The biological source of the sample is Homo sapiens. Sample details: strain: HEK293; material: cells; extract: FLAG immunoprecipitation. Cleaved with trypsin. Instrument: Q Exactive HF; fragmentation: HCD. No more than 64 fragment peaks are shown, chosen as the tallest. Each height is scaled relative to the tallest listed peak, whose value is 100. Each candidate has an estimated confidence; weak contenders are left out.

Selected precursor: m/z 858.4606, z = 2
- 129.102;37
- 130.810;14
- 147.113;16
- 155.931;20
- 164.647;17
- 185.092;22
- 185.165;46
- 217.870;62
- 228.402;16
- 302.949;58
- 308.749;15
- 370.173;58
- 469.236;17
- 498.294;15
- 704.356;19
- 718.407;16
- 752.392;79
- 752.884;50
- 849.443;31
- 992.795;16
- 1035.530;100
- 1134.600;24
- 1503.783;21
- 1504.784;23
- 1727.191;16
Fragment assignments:
129.10	y1-H2O
147.11	y1
185.09	PS internal
185.17	a2
370.17	PSNA internal
718.41	y6
752.39	y13²⁺
849.44	y7
1035.53	y8
1134.60	y9
1503.78	y13
1504.78	y13 iso1
Possible sequences:
- VLPSNAVWMENSKLK [0.90]
Formula: C77H126N20O22S
Matched intensity: 59%
Backbone bonds with an ion: 6 of 14
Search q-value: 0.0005
Protein: Acyl-coenzyme A thioesterase 9, mitochondrial (ACOT9, Q9Y305)
Position in protein: 280-294